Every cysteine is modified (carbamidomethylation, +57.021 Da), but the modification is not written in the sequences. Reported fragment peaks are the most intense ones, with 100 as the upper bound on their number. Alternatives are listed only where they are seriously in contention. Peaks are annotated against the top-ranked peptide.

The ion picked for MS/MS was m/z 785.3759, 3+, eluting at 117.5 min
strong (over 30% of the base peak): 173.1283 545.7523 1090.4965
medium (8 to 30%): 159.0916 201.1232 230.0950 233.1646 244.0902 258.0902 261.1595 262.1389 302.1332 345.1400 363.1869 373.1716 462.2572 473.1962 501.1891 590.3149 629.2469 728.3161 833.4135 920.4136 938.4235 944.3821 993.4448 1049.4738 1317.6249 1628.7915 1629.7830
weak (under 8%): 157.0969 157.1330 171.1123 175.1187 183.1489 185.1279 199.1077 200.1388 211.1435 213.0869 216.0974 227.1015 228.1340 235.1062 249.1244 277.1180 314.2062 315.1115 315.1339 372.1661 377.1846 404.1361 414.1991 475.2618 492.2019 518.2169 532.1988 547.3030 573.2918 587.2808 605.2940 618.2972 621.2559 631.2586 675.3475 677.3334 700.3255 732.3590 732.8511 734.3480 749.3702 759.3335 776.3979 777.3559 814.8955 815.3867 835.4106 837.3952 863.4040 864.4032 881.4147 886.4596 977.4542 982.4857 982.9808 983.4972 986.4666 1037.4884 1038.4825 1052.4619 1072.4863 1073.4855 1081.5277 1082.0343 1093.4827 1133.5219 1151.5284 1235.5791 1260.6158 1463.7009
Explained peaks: [(262.1389, "y2 +DK"), (363.1869, "y3 +T"), (462.2572, "y4 +V"), (590.3149, "y5 +Q"), (776.3979, "y6 +W"), (833.4135, "y7 +G"), (993.4448, "y8 +C"), (1090.4965, "y9 +P"), (545.7523, "y9++"), (1260.6158, "y11 +GL"), (1317.6249, "y12 +G"), (261.1595, "b2 +IF"), (605.2940, "b6"), (938.4235, "b9 +FEG"), (1037.4884, "b10 +V"), (1151.5284, "b12 +GG"), (573.2918, "y5-NH3"), (1072.4863, "y9-H2O"), (1038.4825, "y20-H2O++"), (587.2808, "b6-H2O"), (734.3480, "b7-H2O"), (920.4136, "b9-H2O"), (1133.5219, "b12-H2O"), (233.1646, "a2"), (157.0969, "int(GV)"), (171.1123, "int(GL)"), (173.1283, "int(VT-CO)"), (183.1489, "int(LP-CO)"), (200.1388, "int(QV-CO)"), (201.1232, "int(VT)"), (211.1435, "int(LP)"), (228.1340, "int(QV)"), (230.0950, "int(PC-CO)"), (244.0902, "int(GAD)"), (249.1244, "int(FT)"), (258.0902, "int(PC)"), (277.1180, "int(FE)"), (315.1115, "int(PCG)"), (345.1400, "int(TGAD)"), (372.1661, "int(GWQ)"), (377.1846, "int(FTGA)"), (404.1361, "int(CGW)"), (501.1891, "int(PCGW)"), (532.1988, "int(CGWQ)"), (629.2469, "int(PCGWQ)"), (728.3161, "int(PCGWQV)"), (159.0916, "immonium W")]
ID: IFTGADFEGVGGLPCGWQVTDK
Chance of being right: 99%
Molecular formula: C106H156N26O33S
Error: +0.4 ppm
From protein: Carbon monoxide dehydrogenase, large subunit (coxL-1, Q5LT95)
Stretches of unproven order: I1-F2, T3-D6, F7-G9, D21-K22

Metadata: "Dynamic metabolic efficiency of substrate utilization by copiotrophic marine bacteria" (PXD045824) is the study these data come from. The study's record names Alteromonas macleodii and Ruegeria pomeroyi DSS-3. The sample: strain: DSS-3; material: cells; medium: acetate. Proteins were subjected to digestion with trypsin. The instrument in this experiment was Orbitrap Fusion.